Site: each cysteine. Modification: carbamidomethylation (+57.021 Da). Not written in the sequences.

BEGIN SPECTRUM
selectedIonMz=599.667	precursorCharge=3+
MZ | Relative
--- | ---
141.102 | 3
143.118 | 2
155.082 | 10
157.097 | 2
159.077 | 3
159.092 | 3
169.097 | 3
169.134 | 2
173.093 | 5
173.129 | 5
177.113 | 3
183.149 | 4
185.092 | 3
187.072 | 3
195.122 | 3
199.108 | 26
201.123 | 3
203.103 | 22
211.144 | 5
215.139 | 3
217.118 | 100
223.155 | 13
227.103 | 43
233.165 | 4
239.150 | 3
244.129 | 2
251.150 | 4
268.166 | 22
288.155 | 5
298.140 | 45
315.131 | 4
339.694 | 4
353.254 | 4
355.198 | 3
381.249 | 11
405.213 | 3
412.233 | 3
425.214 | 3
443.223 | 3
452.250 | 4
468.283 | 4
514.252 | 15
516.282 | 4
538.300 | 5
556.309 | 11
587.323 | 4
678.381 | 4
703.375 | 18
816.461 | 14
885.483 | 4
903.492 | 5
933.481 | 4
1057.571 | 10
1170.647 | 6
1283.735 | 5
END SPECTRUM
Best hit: GEQKLFISPGLLPEAPT
Confidence in the match: 0.99
PTMs: none
Chemical formula: C83H133N19O25
Matched intensity: 80%
Bond coverage: 12 of 16
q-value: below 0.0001
Source protein: Protein GPR108 (Gpr108, Q91WD0)
Taxon: Mus musculus
Measured neutral mass: 1795.979 Da
Order not fixed by the main ion series: G1-E2, P9-G10, P13-E14, P16-T17
Fragment ions: 217.118 -> y2 +PT, 288.155 -> y3 +A, 514.252 -> y5 +PE, 187.072 -> b2 +GE, 315.131 -> b3 +Q, 443.223 -> b4 +K, 556.309 -> b5 +L, 703.375 -> b6 +F, 816.461 -> b7 +I, 903.492 -> b8 +S, 452.250 -> b8²⁺, 1057.571 -> b10 +PG, 1170.647 -> b11 +L, 1283.735 -> b12 +L, 199.108 -> y2-H2O, 425.214 -> b4-H2O, 538.300 -> b5-H2O, 885.483 -> b8-H2O, 159.077 -> a2, 141.102 -> internal AP-CO, 155.082 -> internal PG, 157.097 -> internal SP-CO, 169.097 -> internal AP, 173.129 -> internal IS-CO, 183.149 -> internal LP-CO, 185.092 -> internal SP, 201.123 -> internal IS, 211.144 -> internal LP, 227.103 -> internal PE, 268.166 -> internal PGL, 298.140 -> internal PEA, 355.198 -> internal ISPG, 381.249 -> internal PGLL

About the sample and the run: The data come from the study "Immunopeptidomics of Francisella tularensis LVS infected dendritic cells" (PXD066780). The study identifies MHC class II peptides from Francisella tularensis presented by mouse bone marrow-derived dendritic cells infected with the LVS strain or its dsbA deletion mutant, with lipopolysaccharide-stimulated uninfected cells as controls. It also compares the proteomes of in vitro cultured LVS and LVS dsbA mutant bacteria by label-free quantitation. The peptides were measured without protease digestion. MS instrument: Q Exactive.